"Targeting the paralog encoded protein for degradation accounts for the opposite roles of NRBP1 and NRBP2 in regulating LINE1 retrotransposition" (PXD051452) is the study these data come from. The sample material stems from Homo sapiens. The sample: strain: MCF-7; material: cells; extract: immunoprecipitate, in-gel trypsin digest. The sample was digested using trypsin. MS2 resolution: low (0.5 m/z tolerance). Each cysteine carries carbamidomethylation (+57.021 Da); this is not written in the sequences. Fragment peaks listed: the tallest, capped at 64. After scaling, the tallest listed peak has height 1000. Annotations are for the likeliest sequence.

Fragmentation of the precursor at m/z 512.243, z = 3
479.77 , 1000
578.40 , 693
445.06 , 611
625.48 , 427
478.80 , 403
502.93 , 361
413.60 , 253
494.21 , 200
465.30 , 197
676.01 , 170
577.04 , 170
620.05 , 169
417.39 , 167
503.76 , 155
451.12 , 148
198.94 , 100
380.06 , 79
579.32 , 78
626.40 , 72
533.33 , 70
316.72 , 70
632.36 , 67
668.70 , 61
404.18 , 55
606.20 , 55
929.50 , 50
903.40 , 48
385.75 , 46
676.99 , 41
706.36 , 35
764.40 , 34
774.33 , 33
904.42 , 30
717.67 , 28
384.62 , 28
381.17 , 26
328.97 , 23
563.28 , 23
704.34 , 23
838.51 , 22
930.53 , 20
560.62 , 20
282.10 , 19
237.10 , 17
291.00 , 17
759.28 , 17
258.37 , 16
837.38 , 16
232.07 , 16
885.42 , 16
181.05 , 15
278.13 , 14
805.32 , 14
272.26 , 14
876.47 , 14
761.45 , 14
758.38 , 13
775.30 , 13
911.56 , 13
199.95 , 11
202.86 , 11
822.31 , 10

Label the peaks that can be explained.
ion	m/z
parent-H3PO4+++	479.77
y10++	578.40
y11-H3PO4+++	413.60
y8++	465.30
y11-H3PO4++	620.05
b2+	198.94
b3+	380.06
y4+	533.33
y5++	316.72
y5+	632.36
y3+	404.18
b5+	606.20
y8+	929.50
b8+	903.40
b7+	774.33
y8+ isotope	930.53
b3-H3PO4+	282.10
b8-H3PO4+	805.32
b7+ isotope	775.30

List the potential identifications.
1. TPT(+79.97)PEPAEVETRK: 0.95

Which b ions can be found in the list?
b2, b3, b5, b7 and b8.

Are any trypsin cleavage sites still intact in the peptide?
1, on the C-terminal side of R12.